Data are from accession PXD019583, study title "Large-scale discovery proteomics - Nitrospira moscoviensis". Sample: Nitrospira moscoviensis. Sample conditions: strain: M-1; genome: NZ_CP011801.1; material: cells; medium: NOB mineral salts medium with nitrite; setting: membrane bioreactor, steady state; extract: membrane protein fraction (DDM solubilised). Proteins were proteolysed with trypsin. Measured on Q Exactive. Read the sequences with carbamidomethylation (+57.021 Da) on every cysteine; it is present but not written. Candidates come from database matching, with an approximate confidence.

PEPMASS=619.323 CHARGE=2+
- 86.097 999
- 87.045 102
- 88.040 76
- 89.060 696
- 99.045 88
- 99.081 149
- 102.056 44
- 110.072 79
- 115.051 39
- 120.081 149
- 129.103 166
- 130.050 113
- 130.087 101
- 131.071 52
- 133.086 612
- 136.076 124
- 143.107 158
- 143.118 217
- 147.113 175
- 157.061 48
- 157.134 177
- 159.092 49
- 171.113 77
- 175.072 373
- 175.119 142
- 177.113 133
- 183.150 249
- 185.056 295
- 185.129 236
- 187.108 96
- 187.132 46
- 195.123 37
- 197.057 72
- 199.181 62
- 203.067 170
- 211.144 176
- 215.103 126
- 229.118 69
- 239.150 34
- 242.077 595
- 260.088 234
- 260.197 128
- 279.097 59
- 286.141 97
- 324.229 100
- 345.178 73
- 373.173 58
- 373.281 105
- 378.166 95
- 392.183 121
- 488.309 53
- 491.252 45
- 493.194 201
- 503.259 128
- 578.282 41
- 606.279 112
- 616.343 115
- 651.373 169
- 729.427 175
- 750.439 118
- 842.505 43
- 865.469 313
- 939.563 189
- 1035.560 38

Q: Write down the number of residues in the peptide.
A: A total of 11 residues.

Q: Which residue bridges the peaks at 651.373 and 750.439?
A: Between the peaks lies a gap of 99.066, matching valine (V), for which the residue mass is 99.068.

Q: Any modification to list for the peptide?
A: No modifications to list.

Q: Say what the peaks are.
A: 147.113 y1 | 260.197 y2 | 373.281 y3 | 488.309 y4 | 651.373 y5 | 750.439 y6 | 865.469 y7 | 203.067 b2 | 260.088 b3 | 373.173 b4 | 129.103 y1-H2O | 130.087 y1-NH3 | 185.056 b2-H2O | 242.077 b3-H2O | 88.040 a1 | 175.072 a2 | 345.178 a4 | 143.118 internal-GL-CO | 171.113 internal-GL | 187.108 internal-DV-CO | 215.103 internal-DV | 229.118 internal-LD | 279.097 internal-YD | 286.141 internal-GLD | 378.166 internal-DVY | 392.183 internal-YDL | 491.252 internal-LDVY | 493.194 internal-DVYD | 86.097 immonium L/I | 136.076 immonium Y

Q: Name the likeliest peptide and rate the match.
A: DSGLDVYDLIK
P(correct): 0.99
Close rivals: none in contention

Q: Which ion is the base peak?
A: The ion observed at m/z 86.097 is immonium L/I. It represents the immonium ion of leucine or isoleucine.